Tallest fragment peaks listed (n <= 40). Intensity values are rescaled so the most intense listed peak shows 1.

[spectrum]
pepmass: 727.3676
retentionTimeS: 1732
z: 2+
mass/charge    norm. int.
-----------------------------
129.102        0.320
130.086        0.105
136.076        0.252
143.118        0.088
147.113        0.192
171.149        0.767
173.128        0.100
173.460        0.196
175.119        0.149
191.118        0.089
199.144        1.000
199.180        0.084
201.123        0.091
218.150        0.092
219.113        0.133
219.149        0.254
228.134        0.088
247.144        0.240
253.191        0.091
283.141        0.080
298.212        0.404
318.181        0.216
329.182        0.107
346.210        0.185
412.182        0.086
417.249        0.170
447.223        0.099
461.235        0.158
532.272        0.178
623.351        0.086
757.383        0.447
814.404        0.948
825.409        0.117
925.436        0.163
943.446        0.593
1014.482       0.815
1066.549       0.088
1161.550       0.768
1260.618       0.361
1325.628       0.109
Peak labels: y1+ 175.119, y5+ 623.351, y7+ 825.409, y9+ 1066.549, y12+ 1325.628
Suggested sequence: KGSDLQSDITFSR
Match probability: 90%
Mods: none; Theoretical neutral mass: 1452.7209 Da; Error: -0.2 ppm; Intensity explained: 5%; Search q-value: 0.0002; Precursor neutral mass: 1452.721 Da; Stretches of unproven order: G2-D4, L5-Q6, S7-D8, I9-S12

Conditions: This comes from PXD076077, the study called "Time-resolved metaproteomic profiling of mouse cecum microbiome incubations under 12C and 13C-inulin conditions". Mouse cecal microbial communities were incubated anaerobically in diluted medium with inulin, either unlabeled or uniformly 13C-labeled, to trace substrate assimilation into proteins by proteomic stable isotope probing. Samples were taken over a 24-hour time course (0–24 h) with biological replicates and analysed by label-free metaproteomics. enzyme=trypsin. The measurements used Orbitrap Fusion as the mass spectrometer and HCD for fragmentation.